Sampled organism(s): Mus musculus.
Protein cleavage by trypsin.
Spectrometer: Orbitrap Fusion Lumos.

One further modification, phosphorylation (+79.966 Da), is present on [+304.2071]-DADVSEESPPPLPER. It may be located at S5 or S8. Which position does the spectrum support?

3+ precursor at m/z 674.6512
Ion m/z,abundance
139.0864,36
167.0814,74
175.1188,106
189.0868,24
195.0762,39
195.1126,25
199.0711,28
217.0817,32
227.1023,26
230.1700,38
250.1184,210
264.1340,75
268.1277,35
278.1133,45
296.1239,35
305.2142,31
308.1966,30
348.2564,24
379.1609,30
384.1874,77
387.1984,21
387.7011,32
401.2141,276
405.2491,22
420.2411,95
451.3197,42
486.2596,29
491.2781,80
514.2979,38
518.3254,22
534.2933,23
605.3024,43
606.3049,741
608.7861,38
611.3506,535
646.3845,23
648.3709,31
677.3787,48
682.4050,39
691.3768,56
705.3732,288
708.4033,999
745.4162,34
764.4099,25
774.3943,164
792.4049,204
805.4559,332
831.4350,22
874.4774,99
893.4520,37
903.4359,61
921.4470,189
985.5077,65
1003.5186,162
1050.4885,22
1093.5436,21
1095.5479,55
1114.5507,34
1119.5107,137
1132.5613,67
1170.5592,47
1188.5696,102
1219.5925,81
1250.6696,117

Checked against b_5 at 792.4049, b_6 at 921.4470 and b_7 at 1050.4885: S8 fits, no fit for S5. Modification site S8, peptide [+304.2071]-DADVSEES[+79.9663]PPPLPER.

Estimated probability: 99%
Marked peaks: {"175.1188": "y_1", "189.0868": "internal-SE-CO", "195.1126": "internal-PP", "199.0711": "internal-SE-H2O", "217.0817": "internal-SE", "227.1023": "internal-PE", "305.2142": "intact tag", "308.1966": "internal-PPL", "384.1874": "y_3-NH3", "401.2141": "y_3", "405.2491": "internal-PPPL", "420.2411": "b_1", "491.2781": "b_2", "514.2979": "y_4", "534.2933": "internal-PPLPE", "606.3049": "b_3", "611.3506": "y_5", "677.3787": "a_4", "691.3768": "y_6-NH3", "705.3732": "b_4", "708.4033": "y_6", "764.4099": "a_5", "774.3943": "b_5-H2O", "792.4049": "b_5", "805.4559": "y_7", "874.4774": "y_8-H3PO4", "893.4520": "a_6", "903.4359": "b_6-H2O", "921.4470": "b_6", "1003.5186": "y_9-H3PO4", "1050.4885": "b_7", "1119.5107": "b_8-H3PO4", "1132.5613": "y_10-H3PO4", "1219.5925": "y_11-H3PO4"}